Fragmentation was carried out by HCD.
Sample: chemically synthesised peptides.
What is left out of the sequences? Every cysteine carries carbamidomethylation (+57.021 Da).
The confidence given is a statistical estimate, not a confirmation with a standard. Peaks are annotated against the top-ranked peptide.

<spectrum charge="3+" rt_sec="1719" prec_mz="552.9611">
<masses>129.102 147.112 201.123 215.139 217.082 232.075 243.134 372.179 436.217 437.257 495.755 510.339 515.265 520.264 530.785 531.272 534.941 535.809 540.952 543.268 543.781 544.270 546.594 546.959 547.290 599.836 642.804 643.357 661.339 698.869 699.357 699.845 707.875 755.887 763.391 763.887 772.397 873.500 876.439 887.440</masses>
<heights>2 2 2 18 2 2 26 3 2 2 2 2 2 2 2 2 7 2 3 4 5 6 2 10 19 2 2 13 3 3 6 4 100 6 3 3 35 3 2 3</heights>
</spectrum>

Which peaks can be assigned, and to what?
{"y11^2": 707.875, "y12^2": 772.397, "b2": 243.134, "prec-17^3": 547.290, "a2": 215.139, "y10^2": 643.357, "prec-18^3": 546.959, "b12^2": 755.887, "y11-18^2": 698.869, "b3": 372.179, "y12-17^2": 763.887, "y12-18^2": 763.391, "b10^2": 642.804, "y8^2": 535.809, "y1": 147.112, "y9^2": 599.836, "y1-18": 129.102, "int. ES": 217.082, "y12^3": 515.265, "y4": 510.339, "b7^2": 436.217}

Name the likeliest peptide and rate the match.
1. LEESQRQFEHILK 99%